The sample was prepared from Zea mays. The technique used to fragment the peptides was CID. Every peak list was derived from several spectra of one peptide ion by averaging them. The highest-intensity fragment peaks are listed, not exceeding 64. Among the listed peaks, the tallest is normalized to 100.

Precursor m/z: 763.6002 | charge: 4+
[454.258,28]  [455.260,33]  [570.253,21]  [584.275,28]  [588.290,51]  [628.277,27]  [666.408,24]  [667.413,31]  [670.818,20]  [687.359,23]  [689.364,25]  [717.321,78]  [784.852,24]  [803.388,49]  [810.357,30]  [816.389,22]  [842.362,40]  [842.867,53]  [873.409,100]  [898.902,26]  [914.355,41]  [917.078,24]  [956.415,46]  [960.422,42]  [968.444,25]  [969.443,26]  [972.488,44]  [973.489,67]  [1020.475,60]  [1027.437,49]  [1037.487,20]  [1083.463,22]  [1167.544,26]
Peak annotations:
ion	m/z
y6	570.25
y7 +F	717.32
y8 +V	816.39
y9 +G	873.41
y10 +F	1020.48
y11 +F	1167.54
y11++	584.28
y15++	784.85
y16++ +D	842.36
y17++ +L	898.90
y18++ +D	956.42
y27+++	960.42
b9	914.36
b10 +L	1027.44
b12++ +LD	628.28
y16++ M+1	842.87
Leading candidate: ATMEDAHSALLDLDNDTAFFGVFDGHGGK (prob. 90%)
PTMs: none; Molecular formula: C133H195N35O46S; Theoretical neutral mass: 3050.3716 Da; Share of listed intensity explained: 56%; Order taken from the database: A1-T2, M3-A9, N15-A18, D24-K29